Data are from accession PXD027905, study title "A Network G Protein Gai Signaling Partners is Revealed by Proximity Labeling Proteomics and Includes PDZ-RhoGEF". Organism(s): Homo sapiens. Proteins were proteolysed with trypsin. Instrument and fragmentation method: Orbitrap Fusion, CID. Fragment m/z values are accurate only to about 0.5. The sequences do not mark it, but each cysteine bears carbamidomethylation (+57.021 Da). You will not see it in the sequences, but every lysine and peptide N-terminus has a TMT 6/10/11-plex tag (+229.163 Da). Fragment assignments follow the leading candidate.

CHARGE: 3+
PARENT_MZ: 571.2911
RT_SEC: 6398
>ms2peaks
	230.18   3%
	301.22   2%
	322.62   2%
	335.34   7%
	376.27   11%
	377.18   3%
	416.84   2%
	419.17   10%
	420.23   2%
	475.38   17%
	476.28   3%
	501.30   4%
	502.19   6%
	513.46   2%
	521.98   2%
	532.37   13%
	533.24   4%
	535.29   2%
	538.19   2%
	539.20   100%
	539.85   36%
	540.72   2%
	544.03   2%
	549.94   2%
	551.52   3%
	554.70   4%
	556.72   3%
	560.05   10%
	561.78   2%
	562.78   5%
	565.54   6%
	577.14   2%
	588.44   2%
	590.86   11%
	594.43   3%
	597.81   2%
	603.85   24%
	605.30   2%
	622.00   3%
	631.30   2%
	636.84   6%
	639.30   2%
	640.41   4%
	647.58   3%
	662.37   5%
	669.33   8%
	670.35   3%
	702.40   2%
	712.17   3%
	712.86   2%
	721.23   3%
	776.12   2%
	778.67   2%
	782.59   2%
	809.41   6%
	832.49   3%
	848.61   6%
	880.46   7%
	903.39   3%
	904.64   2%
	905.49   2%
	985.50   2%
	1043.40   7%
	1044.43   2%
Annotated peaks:
419.17: y3 +FPR
532.37: y4 +L
669.33: y5 +H
832.49: y6 +Y
597.81: y10^2+
605.30: b3 +CQS
662.37: b4 +G
809.41: b5 +F
880.46: b6 +A
590.86: b8^2+ +YH
647.58: b9^2+ +L
501.30: b2-NH3
420.23: y3 isotope
533.24: y4 isotope
670.35: y5 isotope
Rank 1: CQSGFAYHLFPR - very strong, 99%
Modified residues: only the fixed ones
Molecular formula: C76[13C]4H115N20[15N]O19S
Calculated mass: 1710.8503 Da
Share of listed intensity explained: 20%
Species: Homo sapiens
Precursor neutral mass: 1710.851 Da